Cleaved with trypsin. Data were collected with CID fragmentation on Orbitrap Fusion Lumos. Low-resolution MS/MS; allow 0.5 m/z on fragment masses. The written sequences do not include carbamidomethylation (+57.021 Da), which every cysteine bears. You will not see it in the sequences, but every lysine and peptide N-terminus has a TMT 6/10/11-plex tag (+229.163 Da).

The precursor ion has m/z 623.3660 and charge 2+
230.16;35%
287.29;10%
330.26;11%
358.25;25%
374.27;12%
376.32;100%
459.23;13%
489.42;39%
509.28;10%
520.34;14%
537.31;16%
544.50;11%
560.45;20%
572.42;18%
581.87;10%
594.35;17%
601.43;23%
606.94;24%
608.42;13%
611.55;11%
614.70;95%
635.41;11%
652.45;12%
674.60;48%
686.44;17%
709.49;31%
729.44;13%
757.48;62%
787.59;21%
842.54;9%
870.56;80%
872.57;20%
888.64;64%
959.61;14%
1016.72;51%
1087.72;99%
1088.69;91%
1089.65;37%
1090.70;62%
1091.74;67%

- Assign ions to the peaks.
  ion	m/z
b1	287.29
y1-18	358.25
b2	374.27
y1	376.32
y2	489.42
a3	509.28
b3-17	520.34
b3	537.31
b4	594.35
prec-18^2	614.70
y3-17	635.41
y3	652.45
y4	709.49
a5	729.44
b5	757.48
a6	842.54
b6	870.56
y5	872.57
y6	959.61

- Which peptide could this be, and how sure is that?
  * GSYGYIK, very strong

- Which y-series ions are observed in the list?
  y1, y2, y3, y4, y5 and y6.

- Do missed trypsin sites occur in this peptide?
  Missed sites: 0.

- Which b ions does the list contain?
  b1, b2, b3, b4, b5 and b6.